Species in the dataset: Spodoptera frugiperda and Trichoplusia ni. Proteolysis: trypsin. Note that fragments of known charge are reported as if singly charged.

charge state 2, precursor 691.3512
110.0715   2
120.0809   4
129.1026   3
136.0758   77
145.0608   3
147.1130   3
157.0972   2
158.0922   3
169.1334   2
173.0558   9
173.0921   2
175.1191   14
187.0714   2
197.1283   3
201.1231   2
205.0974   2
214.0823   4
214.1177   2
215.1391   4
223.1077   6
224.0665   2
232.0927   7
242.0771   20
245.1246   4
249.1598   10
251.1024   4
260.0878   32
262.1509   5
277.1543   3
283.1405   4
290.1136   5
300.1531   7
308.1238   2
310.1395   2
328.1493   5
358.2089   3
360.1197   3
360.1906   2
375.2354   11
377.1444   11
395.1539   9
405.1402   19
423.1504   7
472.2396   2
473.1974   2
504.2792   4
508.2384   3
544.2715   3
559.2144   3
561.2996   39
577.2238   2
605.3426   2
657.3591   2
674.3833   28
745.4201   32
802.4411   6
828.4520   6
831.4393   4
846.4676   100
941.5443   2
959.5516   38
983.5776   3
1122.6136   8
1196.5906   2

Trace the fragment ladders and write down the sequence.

Precursor record: m/z 691.3512 | charge 2+ | neutral mass 1380.688 Da.

y series | from C-terminus | start H2O + H+ (19.018):
y1 175.1191: +156.1013 = R
y2 262.1509: +87.0318 = S
y3 375.2354: +113.0845 = L/I
y4 504.2792: +129.0438 = E
y5 561.2996: +57.0204 = G
y6 674.3833: +113.0837 = L/I
y7 745.4201: +71.0368 = A
y8 846.4676: +101.0475 = T
y9 959.5516: +113.0840 = L/I
y10 1122.6136: +163.0620 = Y
MH+ - last y ion: 259.08 = tentatively C(+57.02) + V, or M + Q, order unknown

Series: b; read from: N-terminus; start: a proton (1.007):
b2 173.0558: +172.0485 = tentatively D + G, order unknown
b3 260.0878: +87.0320 = S
b4 423.1504: +163.0626 = Y

Partial sequence: [172.0485]SYLTALGELSR. Any L could be I.

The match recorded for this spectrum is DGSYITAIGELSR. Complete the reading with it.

172.0485 Da is DG, whose residues add up to 172.048.
Peptide mass: 1380.689 Da (calculated).

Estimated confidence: confident
Labelled peaks: Imm-Y 136.0758; a2 145.0608; y1-NH3 158.0922; b2 173.0558; int TA 173.0921; y1 175.1191; int GE 187.0714; int IT-H2O 197.1283; int LS 201.1231; int IT 215.1391; int SY-CO 223.1077; a3 232.0927; b3-H2O 242.0771; y2-NH3 245.1246; int YI-CO 249.1598; int SY 251.1024; b3 260.0878; y2 262.1509; int YI 277.1543; int GSY-H2O 290.1136; int IGE 300.1531; int GSY 308.1238; y3-NH3 358.2089; y3 375.2354; a4 395.1539; b4-H2O 405.1402; b4 423.1504; y4 504.2792; y5-NH3 544.2715; y5 561.2996; y6-NH3 657.3591; y6 674.3833; y7 745.4201; y8-H2O 828.4520; y8 846.4676; y9-H2O 941.5443; y9 959.5516; y10 1122.6136